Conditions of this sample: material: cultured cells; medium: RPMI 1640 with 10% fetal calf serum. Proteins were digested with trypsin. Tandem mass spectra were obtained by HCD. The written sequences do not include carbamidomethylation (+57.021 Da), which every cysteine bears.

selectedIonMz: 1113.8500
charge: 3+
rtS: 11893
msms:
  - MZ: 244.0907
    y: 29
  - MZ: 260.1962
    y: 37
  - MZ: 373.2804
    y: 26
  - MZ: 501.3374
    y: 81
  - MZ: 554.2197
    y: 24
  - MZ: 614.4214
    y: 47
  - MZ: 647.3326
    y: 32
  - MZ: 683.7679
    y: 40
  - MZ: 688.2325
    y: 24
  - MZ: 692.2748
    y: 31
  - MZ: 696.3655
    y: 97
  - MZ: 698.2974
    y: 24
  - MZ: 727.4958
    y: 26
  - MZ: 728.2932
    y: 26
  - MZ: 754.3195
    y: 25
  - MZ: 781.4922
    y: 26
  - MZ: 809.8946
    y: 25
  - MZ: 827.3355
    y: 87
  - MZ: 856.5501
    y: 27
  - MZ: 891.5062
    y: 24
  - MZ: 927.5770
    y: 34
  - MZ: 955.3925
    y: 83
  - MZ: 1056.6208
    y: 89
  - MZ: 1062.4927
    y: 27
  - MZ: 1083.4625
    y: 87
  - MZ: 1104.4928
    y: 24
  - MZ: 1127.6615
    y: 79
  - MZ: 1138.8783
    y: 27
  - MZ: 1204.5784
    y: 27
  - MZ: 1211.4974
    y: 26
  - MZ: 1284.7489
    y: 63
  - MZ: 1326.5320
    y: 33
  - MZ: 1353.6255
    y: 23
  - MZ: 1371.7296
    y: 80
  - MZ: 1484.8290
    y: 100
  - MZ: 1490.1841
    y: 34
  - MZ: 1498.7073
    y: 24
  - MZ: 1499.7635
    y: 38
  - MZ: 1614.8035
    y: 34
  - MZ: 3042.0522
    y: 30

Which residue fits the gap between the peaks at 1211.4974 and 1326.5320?
The observed gap, 115.0346, agrees with the residue mass of aspartate (D), 115.0269.

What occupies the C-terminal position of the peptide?
Residue: lysine (K).

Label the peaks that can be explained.
260.1962,y2
373.2804,y3
501.3374,y4
614.4214,y5
727.4958,y6
856.5501,y7
927.5770,y8
1056.6208,y9
1127.6615,y10
1371.7296,y12
1499.7635,y14
1614.8035,y15
698.2974,b7
827.3355,b8
955.3925,b9
1083.4625,b10
1211.4974,b12
1326.5320,b13
244.0907,internal GAD

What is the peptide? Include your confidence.
PAAAEEEEQQGADGAAAEDGADEAEAEIIQLLK
ID confidence: secure
Not ruled out: -

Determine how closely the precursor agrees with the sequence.
m/z calculated: 1113.8497. Resulting error: +0.2 ppm.

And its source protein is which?
Tetratricopeptide repeat protein 19, mitochondrial (TTC19, Q6DKK2), residues 69 to 101.

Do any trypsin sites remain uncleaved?
No missed sites.